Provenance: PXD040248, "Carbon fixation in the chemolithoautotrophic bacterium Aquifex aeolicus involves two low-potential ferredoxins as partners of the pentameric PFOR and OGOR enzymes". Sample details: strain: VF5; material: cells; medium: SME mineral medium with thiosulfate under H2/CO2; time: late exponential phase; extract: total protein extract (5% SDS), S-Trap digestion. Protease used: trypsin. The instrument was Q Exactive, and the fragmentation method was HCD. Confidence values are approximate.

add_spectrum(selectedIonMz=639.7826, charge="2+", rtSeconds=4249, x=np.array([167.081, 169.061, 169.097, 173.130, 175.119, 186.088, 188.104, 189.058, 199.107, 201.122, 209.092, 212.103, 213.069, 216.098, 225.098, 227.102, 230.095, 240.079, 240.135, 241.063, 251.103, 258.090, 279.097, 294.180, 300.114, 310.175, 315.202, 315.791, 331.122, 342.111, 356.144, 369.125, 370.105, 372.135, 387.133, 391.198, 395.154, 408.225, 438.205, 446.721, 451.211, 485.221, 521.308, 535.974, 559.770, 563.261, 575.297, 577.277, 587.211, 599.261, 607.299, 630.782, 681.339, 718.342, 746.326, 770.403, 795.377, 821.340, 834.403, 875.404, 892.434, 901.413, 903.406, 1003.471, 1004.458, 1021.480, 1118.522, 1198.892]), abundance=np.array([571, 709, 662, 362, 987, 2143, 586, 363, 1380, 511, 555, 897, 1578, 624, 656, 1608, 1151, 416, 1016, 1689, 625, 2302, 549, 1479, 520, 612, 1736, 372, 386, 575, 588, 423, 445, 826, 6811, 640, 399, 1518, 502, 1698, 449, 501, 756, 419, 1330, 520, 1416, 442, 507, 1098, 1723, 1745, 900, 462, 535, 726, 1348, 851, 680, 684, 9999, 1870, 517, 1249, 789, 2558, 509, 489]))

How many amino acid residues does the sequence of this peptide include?
10 residues in total.

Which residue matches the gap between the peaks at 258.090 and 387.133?
The match is glutamate (E): gap 129.043, residue mass 129.043.

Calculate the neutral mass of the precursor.
The value is 1277.551 Da, the product of (m/z − 1.00728) and 2.

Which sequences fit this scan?
C(cam)PEPNC(cam)LNFK [99%]

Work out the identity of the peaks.
294.180 y2
408.225 y3
521.308 y4
681.339 y5
795.377 y6
892.434 y7
446.721 y7++
1021.480 y8
1118.522 y9
559.770 y9++
258.090 b2
387.133 b3
391.198 y3-NH3
875.404 y7-NH3
438.205 y7-NH3++
1003.471 y8-H2O
1004.458 y8-NH3
240.079 b2-H2O
369.125 b3-H2O
230.095 a2
630.782 precursor-H2O++
199.107 int. PE-CO
209.092 int. PE-H2O
212.103 int. PN
227.102 int. PE
372.135 int. PNC(cam)
599.261 int. PNC(cam)LN
746.326 int. PNC(cam)LNF

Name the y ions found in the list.
y2, y3, y4, y5, y6, y7, y8 and y9.